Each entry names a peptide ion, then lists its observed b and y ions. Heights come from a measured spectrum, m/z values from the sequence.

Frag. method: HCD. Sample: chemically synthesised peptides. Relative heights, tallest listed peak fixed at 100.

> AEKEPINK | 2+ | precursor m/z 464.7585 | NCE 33
-----
1. 147.113	37 <y1>
2. 201.087	20 <b2>
3. 261.156	55 <y2>
4. 329.182	8 <b3>
5. 364.719	29 <y6(2+)>
6. 374.240	9 <y3>
7. 429.240	5 <y7(2+)>
8. 458.225	29 <b4>
9. 471.293	100 <y4>
10. 555.277	7 <b5>
11. 600.335	30 <y5>
12. 668.361	5 <b6>
13. 728.430	41 <y6>
14. 857.473	7 <y7>
-----

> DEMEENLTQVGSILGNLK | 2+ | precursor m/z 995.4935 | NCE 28
-----
1. 147.113	7 <y1>
2. 245.077	27 <b2>
3. 260.197	9 <y2>
4. 374.240	8 <y3>
5. 376.117	14 <b3>
6. 431.261	40 <y4>
7. 505.160	17 <b4>
8. 544.345	35 <y5>
9. 634.202	12 <b5>
10. 657.429	10 <y6>
11. 744.461	13 <y7>
12. 748.245	13 <b6>
13. 801.483	100 <y8>
14. 807.938	2 <y15(2+)>
15. 861.329	38 <b7>
16. 873.459	5 <y16(2+)>
17. 900.551	50 <y9>
18. 962.377	11 <b8>
19. 1028.610	33 <y10>
20. 1090.436	7 <b9>
21. 1129.658	73 <y11>
22. 1189.504	14 <b10>
23. 1242.742	15 <y12>
24. 1246.526	1 <b11>
25. 1356.785	13 <y13>
26. 1485.827	5 <y14>
-----

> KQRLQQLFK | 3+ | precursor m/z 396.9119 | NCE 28
-----
1. 147.113	47 <y1>
2. 294.181	26 <y2>
3. 391.735	25 <b6(2+)>
4. 407.265	7 <y3>
5. 448.277	28 <b7(2+)>
6. 466.787	16 <y7(2+)>
7. 521.811	12 <b8(2+)>
8. 530.817	100 <y8(2+)>
9. 535.324	4 <y4>
10. 782.463	4 <b6>
11. 895.547	4 <b7>
-----

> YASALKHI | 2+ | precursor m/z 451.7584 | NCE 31
-----
1. 132.102	13 <y1>
2. 235.108	47 <b2>
3. 269.161	100 <y2>
4. 291.192	4 <y5(2+)>
5. 322.140	10 <b3>
6. 334.708	20 <y6(2+)>
7. 370.227	10 <y7(2+)>
8. 397.256	18 <y3>
9. 510.340	14 <y4>
10. 581.377	14 <y5>
11. 668.409	61 <y6>
12. 739.446	31 <y7>
-----

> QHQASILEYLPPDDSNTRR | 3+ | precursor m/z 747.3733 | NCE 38
-----
1. 175.119	50 <y1>
2. 266.125	39 <b2>
3. 317.175	34 <y5(2+)>
4. 374.688	38 <y6(2+)>
5. 394.183	10 <b3>
6. 432.202	8 <y7(2+)>
7. 480.728	25 <y8(2+)>
8. 529.255	100 <y9(2+)>
9. 585.797	14 <y10(2+)>
10. 633.343	36 <y5>
11. 665.337	3 <b6>
12. 667.328	20 <y11(2+)>
13. 731.850	11 <y12(2+)>
14. 748.370	24 <y6>
15. 778.421	3 <b7>
16. 788.392	22 <y13(2+)>
17. 844.934	7 <y14(2+)>
18. 863.397	2 <y7>
19. 888.450	19 <y15(2+)>
20. 907.463	8 <b8>
21. 923.968	21 <y16(2+)>
22. 987.998	27 <y17(2+)>
23. 1057.502	36 <y9>
-----

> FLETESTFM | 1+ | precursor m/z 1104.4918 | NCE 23
-----
1. 261.160	14 <b2>
2. 297.127	5 <y2>
3. 390.202	25 <b3>
4. 398.174	7 <y3>
5. 485.206	15 <y4>
6. 491.250	34 <b4>
7. 614.249	22 <y5>
8. 620.293	100 <b5>
9. 707.325	63 <b6>
10. 715.297	29 <y6>
11. 808.372	86 <b7>
12. 844.339	23 <y7>
13. 955.441	88 <b8>
-----

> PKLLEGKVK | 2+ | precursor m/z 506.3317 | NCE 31
-----
1. 147.113	47 <y1>
2. 226.155	81 <b2>
3. 246.181	12 <y2>
4. 339.239	33 <b3>
5. 374.276	3 <y3>
6. 383.745	3 <b7(2+)>
7. 393.758	2 <y7(2+)>
8. 431.298	21 <y4>
9. 433.279	8 <b8(2+)>
10. 452.323	7 <b4>
11. 457.805	46 <y8(2+)>
12. 560.340	26 <y5>
13. 581.366	6 <b5>
14. 638.387	4 <b6>
15. 673.424	52 <y6>
16. 766.482	10 <b7>
17. 786.508	100 <y7>
18. 865.551	9 <b8>
19. 914.603	17 <y8>
-----

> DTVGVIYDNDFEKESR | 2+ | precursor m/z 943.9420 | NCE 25
-----
1. 175.119	3 <y1>
2. 217.082	7 <b2>
3. 262.151	27 <y2>
4. 316.150	6 <b3>
5. 373.172	67 <b4>
6. 391.194	12 <y3>
7. 472.240	81 <b5>
8. 519.289	17 <y4>
9. 585.324	32 <b6>
10. 648.331	4 <y5>
11. 651.784	11 <y10(2+)>
12. 708.326	46 <y11(2+)>
13. 748.388	10 <b7>
14. 757.860	17 <y12(2+)>
15. 786.370	76 <y13(2+)>
16. 795.400	24 <y6>
17. 835.905	45 <y14(2+)>
18. 863.415	15 <b8>
19. 886.429	48 <y15(2+)>
20. 910.427	8 <y7>
21. 977.457	2 <b9>
22. 1024.469	42 <y8>
23. 1092.484	4 <b10>
24. 1139.496	43 <y9>
25. 1302.560	100 <y10>
26. 1415.644	70 <y11>
27. 1514.712	3 <y12>
28. 1571.734	13 <y13>
29. 1625.733	6 <b14>
-----

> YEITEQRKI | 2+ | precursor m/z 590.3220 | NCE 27
-----
1. 260.197	3 <y2>
2. 293.113	100 <b2>
3. 337.203	1 <y5(2+)>
4. 387.727	9 <y6(2+)>
5. 406.197	12 <b3>
6. 416.298	5 <y3>
7. 444.269	70 <y7(2+)>
8. 507.245	5 <b4>
9. 508.790	25 <y8(2+)>
10. 524.775	7 <b8(2+)>
11. 544.357	20 <y4>
12. 636.288	2 <b5>
13. 673.399	25 <y5>
14. 774.447	91 <y6>
15. 887.531	73 <y7>
16. 920.447	4 <b7>
17. 1016.573	10 <y8>
18. 1048.542	1 <b8>
-----

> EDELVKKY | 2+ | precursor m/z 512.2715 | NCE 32
-----
1. 182.081	65 <y1>
2. 245.077	52 <b2>
3. 269.173	2 <y4(2+)>
4. 310.176	100 <y2>
5. 325.715	14 <y5(2+)>
6. 374.119	49 <b3>
7. 390.237	27 <y6(2+)>
8. 421.735	26 <b7(2+)>
9. 438.271	97 <y3>
10. 447.750	33 <y7(2+)>
11. 487.203	20 <b4>
12. 537.340	66 <y4>
13. 586.272	6 <b5>
14. 650.424	38 <y5>
15. 714.367	3 <b6>
16. 779.466	28 <y6>
17. 842.462	29 <b7>
18. 894.493	14 <y7>
-----